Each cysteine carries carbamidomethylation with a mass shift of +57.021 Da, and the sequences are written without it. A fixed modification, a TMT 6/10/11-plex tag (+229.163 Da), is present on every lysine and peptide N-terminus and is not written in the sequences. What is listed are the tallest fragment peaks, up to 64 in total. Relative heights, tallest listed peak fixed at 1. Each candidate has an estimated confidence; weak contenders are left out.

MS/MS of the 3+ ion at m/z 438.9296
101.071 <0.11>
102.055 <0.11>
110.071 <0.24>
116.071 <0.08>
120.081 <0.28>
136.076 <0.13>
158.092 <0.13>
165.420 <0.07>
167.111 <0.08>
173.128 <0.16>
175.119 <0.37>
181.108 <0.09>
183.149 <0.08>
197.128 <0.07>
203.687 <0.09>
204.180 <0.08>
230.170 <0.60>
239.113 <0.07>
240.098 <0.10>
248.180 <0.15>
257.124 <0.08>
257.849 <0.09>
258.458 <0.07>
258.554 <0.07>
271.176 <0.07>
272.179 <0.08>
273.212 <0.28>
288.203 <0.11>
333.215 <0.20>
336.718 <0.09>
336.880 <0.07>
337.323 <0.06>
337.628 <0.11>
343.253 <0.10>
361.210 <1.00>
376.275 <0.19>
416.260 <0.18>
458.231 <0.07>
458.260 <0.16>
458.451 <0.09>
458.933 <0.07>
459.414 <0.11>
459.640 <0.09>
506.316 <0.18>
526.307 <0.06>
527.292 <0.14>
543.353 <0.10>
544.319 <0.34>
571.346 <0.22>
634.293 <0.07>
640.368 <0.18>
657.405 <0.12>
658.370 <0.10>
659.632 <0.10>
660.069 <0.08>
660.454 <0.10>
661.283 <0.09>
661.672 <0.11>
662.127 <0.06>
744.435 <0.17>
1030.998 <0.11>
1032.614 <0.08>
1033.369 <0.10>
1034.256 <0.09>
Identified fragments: 175.119 y1 +R; 288.203 y2 +I; 416.260 y3 +Q; 544.319 y4 +Q; 657.405 y5 +L; 744.435 y6 +S; 361.210 b1 +M; 458.260 b2 +P; 571.346 b3 +I; 158.092 y1-NH3; 271.176 y2-NH3; 526.307 y4-H2O; 527.292 y4-NH3; 640.368 b4-H2O; 333.215 a1; 543.353 a3; 101.071 Imm-Q; 230.170 cleaved tag
Leading candidate: MPISLQQIR [0.99]
Elemental formula: C55[13C]4H104N15[15N]O15S | Matched intensity: 47% | Cleavages seen: 8 of 8 | Organism: Mus musculus | Observed mass: 1313.767 Da

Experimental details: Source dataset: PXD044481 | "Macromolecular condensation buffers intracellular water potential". Organism of origin: Mus musculus. Peptides were generated by digestion with trypsin. Measured on Q Exactive (HCD).